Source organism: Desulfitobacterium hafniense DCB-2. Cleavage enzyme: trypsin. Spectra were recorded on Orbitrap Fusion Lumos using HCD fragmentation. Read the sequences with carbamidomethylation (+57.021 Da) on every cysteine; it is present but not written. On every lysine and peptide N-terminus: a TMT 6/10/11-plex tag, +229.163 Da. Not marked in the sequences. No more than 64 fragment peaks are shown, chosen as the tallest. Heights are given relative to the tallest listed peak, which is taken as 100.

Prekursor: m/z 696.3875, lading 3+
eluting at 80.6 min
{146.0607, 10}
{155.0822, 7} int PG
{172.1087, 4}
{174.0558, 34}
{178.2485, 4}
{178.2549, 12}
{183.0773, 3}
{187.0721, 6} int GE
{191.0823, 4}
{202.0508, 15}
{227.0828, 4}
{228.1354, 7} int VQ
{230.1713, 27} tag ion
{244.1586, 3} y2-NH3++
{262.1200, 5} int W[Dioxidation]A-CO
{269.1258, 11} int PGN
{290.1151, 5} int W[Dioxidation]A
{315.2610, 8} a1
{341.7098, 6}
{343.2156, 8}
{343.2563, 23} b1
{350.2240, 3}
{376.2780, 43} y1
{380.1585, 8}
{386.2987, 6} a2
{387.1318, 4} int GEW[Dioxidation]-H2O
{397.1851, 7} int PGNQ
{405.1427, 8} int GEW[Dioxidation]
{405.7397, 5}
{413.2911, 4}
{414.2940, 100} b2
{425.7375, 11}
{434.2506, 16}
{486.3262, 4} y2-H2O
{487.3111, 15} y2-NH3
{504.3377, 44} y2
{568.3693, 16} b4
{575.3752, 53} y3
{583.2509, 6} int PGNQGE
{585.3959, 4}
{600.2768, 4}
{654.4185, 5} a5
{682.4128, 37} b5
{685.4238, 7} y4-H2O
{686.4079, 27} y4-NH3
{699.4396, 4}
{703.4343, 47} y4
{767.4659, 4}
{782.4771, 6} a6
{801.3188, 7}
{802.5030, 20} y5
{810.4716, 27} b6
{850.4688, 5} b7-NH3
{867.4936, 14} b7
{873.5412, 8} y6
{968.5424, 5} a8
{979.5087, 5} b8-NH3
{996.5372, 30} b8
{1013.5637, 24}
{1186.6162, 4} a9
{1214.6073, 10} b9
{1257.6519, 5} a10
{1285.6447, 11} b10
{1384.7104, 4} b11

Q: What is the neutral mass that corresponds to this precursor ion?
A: Applying (m/z − 1.00728) × 3 yields 2086.141 Da.

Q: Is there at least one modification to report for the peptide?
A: Yes, the following: dioxidation on W9.

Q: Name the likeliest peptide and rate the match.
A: LAPGNQGEW[Dioxidation]AVQAQK
Est. probability: 90%

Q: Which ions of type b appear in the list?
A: b1, b2, b4, b5, b6, b7, b8, b9, b10 and b11.

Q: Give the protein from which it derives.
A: Major membrane immunogen, membrane-anchored lipoprotein (Dhaf_1503, B8FP30), residues 353 to 367.